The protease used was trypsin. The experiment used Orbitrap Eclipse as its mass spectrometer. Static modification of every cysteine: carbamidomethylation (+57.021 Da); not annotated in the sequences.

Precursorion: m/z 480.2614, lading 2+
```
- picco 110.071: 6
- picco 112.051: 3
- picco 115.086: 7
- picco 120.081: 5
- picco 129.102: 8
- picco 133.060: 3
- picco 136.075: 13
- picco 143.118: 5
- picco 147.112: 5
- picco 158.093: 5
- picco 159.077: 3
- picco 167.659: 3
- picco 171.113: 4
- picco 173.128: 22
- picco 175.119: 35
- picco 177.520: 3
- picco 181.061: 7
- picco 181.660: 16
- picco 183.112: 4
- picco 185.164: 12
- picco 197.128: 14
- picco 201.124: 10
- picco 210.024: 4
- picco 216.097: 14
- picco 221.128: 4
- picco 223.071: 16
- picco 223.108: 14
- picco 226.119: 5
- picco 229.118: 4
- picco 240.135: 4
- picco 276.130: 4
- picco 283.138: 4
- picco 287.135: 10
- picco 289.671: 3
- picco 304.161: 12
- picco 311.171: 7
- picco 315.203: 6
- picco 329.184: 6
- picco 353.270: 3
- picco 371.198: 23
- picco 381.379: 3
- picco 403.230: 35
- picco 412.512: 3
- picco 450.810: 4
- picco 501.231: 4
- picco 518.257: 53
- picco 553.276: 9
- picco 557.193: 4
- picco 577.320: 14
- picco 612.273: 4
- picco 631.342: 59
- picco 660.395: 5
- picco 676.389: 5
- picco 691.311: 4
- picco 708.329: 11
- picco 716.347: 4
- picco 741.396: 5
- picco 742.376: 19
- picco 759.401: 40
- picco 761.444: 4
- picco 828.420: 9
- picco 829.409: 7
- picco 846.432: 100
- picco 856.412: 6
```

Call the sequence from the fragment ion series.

At charge 2+, a precursor m/z of 480.2614 gives a neutral mass of 958.508 Da.

y series, read from the C-terminus, starting from water plus a proton (19.018):
y1 175.119: +156.101 = R
y2 304.161: +129.042 = E
y3 403.230: +99.069 = V
y4 518.257: +115.027 = D
y5 631.342: +113.085 = L/I
y6 759.401: +128.059 = Q
y7 846.432: +87.031 = S
The gap from the last y ion to the whole peptide (MH+) is 113.08, which corresponds to L/I

The b series is read from the N-terminus and starts from a proton (1.007):
b2 201.124: +200.117 = a gap (could be L/I + S, or T + V, in either order)
b3 329.184: +128.060 = Q

Result: ISQIDVER, 958.508 Da (calculated). These steps cannot tell L from I.

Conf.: firm, 99%
Peak annotations: 158.093 is y1-NH3 | 173.128 is a2 | 175.119 is y1 | 183.112 is b2-H2O | 201.124 is b2 | 216.097 is internal-SQ | 229.118 is internal-ID | 287.135 is y2-NH3 | 304.161 is y2 | 311.171 is b3-H2O | 329.184 is b3 | 371.198 is y6-H2O 2+ | 403.230 is y3 | 501.231 is y4-NH3 | 518.257 is y4 | 631.342 is y5 | 741.396 is y6-H2O | 742.376 is y6-NH3 | 759.401 is y6 | 828.420 is y7-H2O | 829.409 is y7-NH3 | 846.432 is y7